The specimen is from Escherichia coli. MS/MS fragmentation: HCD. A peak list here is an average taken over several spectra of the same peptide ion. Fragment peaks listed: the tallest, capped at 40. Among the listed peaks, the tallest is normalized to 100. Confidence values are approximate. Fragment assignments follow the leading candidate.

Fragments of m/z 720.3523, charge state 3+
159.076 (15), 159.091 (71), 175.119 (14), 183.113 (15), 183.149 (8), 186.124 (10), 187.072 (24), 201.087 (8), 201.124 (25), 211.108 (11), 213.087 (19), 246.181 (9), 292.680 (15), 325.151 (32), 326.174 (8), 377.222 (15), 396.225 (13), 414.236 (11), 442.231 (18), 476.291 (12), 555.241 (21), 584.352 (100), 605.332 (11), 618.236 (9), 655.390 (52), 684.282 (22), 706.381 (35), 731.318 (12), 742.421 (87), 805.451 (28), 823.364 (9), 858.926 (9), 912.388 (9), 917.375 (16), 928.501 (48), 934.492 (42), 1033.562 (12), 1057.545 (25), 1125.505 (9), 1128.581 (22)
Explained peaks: a2 at 201.12; b2-H2O at 211.11; y2 at 246.18; internal PDI at 326.17; y3 at 377.22; y4 at 476.29; internal PDIGGD at 555.24; y5 at 605.33; y6 at 706.38; y7 at 805.45; y16++ at 858.93; y8 at 934.49; y9 at 1033.56
Potential peptides: {"EVN(deam)VPDIGGDEVEVTEVMVK": "probable"}
Mods: deamidation on N3 | Molecular formula: C92H151N21O36S | Calculated mass: 2158.0351 Da | Protein match: Dihydrolipoyllysine-residue acetyltransferase component of pyruvate dehydrogenase complex (aceF, P06959) | Position in protein: 208-227 | Organism: Escherichia coli